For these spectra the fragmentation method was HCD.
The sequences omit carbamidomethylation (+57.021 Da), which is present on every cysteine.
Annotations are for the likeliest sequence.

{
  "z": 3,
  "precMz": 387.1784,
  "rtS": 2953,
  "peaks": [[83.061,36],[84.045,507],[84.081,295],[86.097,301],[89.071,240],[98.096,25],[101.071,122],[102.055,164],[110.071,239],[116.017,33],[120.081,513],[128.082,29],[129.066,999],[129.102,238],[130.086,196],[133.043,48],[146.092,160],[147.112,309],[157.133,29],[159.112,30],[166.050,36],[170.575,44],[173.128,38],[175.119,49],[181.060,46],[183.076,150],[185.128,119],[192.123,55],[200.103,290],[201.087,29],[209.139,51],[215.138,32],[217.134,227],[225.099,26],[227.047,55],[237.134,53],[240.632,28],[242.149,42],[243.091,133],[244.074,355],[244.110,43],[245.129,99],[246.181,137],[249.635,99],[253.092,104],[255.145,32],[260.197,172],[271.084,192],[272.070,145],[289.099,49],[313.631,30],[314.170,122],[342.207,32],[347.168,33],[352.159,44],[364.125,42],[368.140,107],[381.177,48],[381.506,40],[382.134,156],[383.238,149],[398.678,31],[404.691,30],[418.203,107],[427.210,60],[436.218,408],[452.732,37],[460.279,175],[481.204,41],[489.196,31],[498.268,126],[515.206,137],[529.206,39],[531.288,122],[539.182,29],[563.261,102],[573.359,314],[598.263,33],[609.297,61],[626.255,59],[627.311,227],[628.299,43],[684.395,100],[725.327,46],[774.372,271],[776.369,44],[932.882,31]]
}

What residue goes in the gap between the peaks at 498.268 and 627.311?
The gap comes to 129.043. The residue that fits is glutamate (E), residue mass 129.043.

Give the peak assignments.
147.112	y1 +K
246.181	y2 +V
383.238	y3 +H
192.123	y3^2
498.268	y4 +D
249.635	y4^2
627.311	y5 +E
774.372	y6 +F
436.218	y7^2 +P
289.099	b2 +QC
129.102	y1-H2O
130.086	y1-NH3
240.632	y4-H2O^2
609.297	y5-H2O
427.210	y7-H2O^2
271.084	b2-H2O
272.070	b2-NH3
368.140	b3-H2O
515.206	b4-H2O
101.071	a1
381.177	precursor-H2O^3
381.506	precursor-NH3^3
352.159	DHV internal
364.125	EDH-H2O internal
382.134	EDH internal
481.204	EDHV internal
489.196	PFED internal
529.206	FEDH internal
626.255	PFEDH internal
725.327	PFEDHV internal
84.045	imm. E-H2O
84.081	imm. K-NH3
102.055	imm. E
110.071	imm. H
120.081	imm. F
133.043	imm. C(cam)

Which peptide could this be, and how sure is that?
QCPFEDHVK (near certain)

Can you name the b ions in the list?
b2.

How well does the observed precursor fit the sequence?
A theoretical m/z of 387.1782 puts the error at +0.5 ppm.